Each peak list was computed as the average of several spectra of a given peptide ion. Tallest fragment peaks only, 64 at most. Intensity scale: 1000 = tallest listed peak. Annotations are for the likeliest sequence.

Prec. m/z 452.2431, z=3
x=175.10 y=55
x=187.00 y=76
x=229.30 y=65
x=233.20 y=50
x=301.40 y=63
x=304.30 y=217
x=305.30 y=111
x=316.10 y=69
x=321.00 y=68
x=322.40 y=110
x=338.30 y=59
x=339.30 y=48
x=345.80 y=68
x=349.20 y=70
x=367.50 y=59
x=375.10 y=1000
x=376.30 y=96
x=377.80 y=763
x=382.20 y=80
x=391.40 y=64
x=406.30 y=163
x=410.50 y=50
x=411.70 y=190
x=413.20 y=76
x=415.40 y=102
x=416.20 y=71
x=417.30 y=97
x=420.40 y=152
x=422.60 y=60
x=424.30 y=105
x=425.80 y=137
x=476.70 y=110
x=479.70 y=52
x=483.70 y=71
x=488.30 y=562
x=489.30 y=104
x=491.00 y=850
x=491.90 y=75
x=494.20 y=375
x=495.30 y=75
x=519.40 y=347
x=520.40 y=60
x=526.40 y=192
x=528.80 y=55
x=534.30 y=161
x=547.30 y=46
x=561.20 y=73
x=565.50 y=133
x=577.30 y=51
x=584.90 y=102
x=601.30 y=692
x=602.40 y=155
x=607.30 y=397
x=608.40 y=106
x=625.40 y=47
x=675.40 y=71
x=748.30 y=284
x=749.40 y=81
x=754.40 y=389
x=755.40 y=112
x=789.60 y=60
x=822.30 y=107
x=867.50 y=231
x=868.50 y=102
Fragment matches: 175.10 -> y1 +R, 375.10 -> y3 +AE, 488.30 -> y4 +I, 601.30 -> y5 +L, 301.40 -> y5²⁺, 748.30 -> y6 +M[Oxidation], 494.20 -> b4, 607.30 -> b5 +L, 754.40 -> b6 +M[Oxidation], 377.80 -> b6²⁺, 867.50 -> b7 +L, 491.00 -> b8²⁺ +I, 526.40 -> b9²⁺ +A, 304.30 -> b5²⁺ or y2, 376.30 -> y3 M+1, 489.30 -> y4 M+1, 495.30 -> b4 M+1, 602.40 -> y5 M+1, 608.40 -> b5 M+1, 749.40 -> y6 M+1, 755.40 -> b6 M+1, 868.50 -> b7 M+1
Top hit: HDQLLM[Oxidation]LIAER (confidence 99%)
Chemical formula: C58H99N17O18S | Monoisotopic mass: 1353.7075 Da | Protein's organism: Escherichia coli

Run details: Organism: Escherichia coli. Fragmentation was done with CID. Fragment masses are of low resolution, good to about 0.5 m/z.